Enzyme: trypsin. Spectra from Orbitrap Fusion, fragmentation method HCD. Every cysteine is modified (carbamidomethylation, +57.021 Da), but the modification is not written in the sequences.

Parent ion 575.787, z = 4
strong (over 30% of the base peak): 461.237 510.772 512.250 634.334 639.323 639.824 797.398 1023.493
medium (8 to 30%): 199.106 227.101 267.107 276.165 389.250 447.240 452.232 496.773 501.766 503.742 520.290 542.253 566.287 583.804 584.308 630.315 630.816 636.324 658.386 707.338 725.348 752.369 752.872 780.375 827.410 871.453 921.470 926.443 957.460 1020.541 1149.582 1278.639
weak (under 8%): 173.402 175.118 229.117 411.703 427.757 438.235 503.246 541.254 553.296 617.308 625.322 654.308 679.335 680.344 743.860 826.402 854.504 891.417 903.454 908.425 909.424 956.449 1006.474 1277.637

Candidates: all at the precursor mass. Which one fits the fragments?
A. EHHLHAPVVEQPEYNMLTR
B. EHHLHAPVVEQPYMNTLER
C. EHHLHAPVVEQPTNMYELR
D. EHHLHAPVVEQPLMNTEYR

Final answer: A, EHHLHAPVVEQPEYNMLTR.

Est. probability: 98%
Assignments:
  797.40 y6
  639.82 b11^2 iso1
  634.33 y5
  639.32 b11^2
  1023.49 y8
  510.77 b9^2
  461.24 b8^2
  512.25 y8^2
  520.29 y4
  725.35 b6
  389.25 y3
  227.10 int. PE
  926.44 y7
  921.47 b8
  1149.58 b10
  566.29 b10-18^2
  630.82 b11-17^2
  630.32 b11-18^2
  199.11 int. PE-28
  752.87 b13^2 iso1
  452.23 b8-18^2
  752.37 b13^2
  501.77 b9-18^2
  1020.54 b9
  780.38 y6-17
  276.17 y2
  267.11 b2
  503.74 y8-17^2
  707.34 b6-18
  1278.64 b11 iso1
  503.25 y8-18^2
  1277.64 b11
  1006.47 y8-17
  743.86 b13-17^2
  553.30 int. PVVEQ
  654.31 b5
  411.70 b7^2
  903.45 b8-18
  617.31 y5-17
  908.43 y7-18
  679.34 b12-17^2
  175.12 y1
  956.45 b16^2
  229.12 int. VE